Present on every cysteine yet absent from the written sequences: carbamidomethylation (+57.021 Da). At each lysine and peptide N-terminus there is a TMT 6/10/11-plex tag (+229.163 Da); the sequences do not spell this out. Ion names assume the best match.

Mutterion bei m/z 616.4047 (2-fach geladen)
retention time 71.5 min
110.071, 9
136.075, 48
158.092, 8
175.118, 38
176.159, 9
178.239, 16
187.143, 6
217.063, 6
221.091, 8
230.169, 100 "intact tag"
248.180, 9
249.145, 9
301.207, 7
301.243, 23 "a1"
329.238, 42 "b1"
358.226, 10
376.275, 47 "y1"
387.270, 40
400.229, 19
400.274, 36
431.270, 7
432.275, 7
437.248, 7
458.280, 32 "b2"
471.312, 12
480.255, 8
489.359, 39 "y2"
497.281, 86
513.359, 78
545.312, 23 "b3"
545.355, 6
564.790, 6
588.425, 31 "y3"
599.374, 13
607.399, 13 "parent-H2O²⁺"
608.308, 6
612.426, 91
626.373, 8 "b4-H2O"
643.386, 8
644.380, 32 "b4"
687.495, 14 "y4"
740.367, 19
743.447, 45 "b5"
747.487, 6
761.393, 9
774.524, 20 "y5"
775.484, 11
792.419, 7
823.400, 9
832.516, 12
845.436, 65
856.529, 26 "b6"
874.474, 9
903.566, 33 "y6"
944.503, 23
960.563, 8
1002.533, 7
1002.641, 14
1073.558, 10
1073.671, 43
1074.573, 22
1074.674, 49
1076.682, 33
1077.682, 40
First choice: VESVVIK [0.99]
PTMs: only the fixed ones; Elemental formula: C51[13C]8H104N10[15N]2O15; Monoisotopic mass: 1230.7953 Da; Precursor mass error: -0.4 ppm; Matched intensity: 34%; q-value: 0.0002; Protein match: C2 domain-containing protein (MYOF, A0ABI7XJ63); Protein's organism: Felis catus; Neutral mass: 1230.795 Da

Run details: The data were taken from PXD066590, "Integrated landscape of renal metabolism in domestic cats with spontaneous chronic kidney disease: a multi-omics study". Biological source: Felis catus. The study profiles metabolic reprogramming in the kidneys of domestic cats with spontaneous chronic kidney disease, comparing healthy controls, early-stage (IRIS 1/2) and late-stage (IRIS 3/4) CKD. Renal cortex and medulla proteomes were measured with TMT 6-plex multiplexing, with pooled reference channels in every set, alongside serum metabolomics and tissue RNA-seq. Experimental condition: material: kidney cortex. The digesting enzyme was trypsin. For these measurements the instrument was Orbitrap Fusion Lumos.